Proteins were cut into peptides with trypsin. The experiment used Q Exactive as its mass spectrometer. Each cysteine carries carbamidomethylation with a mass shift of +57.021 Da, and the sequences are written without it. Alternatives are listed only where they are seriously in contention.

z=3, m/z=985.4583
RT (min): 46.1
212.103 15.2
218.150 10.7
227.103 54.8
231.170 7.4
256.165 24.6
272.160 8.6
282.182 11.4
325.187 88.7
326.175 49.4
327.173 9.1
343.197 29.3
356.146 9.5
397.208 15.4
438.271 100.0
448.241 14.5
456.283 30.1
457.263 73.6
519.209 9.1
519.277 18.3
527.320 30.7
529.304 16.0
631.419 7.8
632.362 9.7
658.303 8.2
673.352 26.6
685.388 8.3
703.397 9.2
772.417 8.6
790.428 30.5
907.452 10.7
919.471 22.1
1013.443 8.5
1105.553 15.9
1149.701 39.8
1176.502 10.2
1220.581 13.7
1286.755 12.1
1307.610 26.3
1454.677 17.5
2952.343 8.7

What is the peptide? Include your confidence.
AAESLADPEEYPNLFSDWESALATEAK 99%

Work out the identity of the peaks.
y2 (218.150), y4 (448.241), y5 (519.277), y6 (632.362), y7 (703.397), y8 (790.428), y9 (919.471), y10 (1105.553), y11 (1220.581), y12 (1307.610), y13 (1454.677), b7 (658.303), b10 (1013.443), b11 (1176.502), y7-H2O (685.388), y7-H2O^2+ (343.197), y8-H2O (772.417), internal-ALA (256.165), internal-SLA (272.160), internal-PNL (325.187), internal-PEE (356.146), internal-LADP (397.208), internal-PEEY (519.209)

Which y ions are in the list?
y2, y4, y5, y6, y7, y8, y9, y10, y11, y12 and y13.

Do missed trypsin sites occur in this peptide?
The peptide contains none.

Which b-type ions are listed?
b7, b10 and b11.